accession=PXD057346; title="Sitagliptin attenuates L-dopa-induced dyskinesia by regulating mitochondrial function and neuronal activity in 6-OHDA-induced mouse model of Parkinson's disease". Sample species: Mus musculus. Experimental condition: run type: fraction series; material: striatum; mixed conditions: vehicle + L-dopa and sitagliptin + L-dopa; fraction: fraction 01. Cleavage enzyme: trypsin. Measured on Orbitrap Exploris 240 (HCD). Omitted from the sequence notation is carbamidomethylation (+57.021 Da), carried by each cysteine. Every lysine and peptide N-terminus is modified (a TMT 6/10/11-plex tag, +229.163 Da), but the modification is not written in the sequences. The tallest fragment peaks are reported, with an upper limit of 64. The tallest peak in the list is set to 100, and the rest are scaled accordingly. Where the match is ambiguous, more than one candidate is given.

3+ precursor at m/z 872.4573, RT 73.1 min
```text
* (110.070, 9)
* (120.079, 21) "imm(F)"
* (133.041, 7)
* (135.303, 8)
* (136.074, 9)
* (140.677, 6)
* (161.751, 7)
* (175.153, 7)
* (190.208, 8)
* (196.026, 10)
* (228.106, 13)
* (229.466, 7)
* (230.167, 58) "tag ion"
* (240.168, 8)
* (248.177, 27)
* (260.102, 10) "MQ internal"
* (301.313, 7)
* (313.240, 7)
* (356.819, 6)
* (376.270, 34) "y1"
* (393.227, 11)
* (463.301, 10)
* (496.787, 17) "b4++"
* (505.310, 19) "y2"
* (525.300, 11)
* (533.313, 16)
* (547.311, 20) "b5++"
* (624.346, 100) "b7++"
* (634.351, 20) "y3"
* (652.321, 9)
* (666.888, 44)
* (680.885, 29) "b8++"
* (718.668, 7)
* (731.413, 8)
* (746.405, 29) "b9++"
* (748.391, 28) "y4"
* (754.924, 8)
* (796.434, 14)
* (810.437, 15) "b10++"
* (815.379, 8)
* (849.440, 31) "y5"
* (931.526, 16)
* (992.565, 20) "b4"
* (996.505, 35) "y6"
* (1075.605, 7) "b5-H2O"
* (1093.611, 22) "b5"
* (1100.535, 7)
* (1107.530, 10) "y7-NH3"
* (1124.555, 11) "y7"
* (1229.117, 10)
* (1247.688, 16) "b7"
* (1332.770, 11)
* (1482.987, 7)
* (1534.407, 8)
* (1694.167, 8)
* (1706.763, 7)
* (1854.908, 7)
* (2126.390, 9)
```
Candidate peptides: {"Q(deam)KFETPGIMQFTNEEK": "98%"}
Modified residues: deamidation on Q1; Molecular formula: C109[13C]12H190N23[15N]3O35S; Calculated monoisotopic mass: 2614.3921 Da; Precursor error: -16.1 ppm; Explained intensity: 59%; Backbone bonds with an ion: 11 of 15; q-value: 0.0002; From protein: 2-oxoglutarate dehydrogenase complex component E1 (Ogdh, Q60597); Location: 236-251; Species: Mus musculus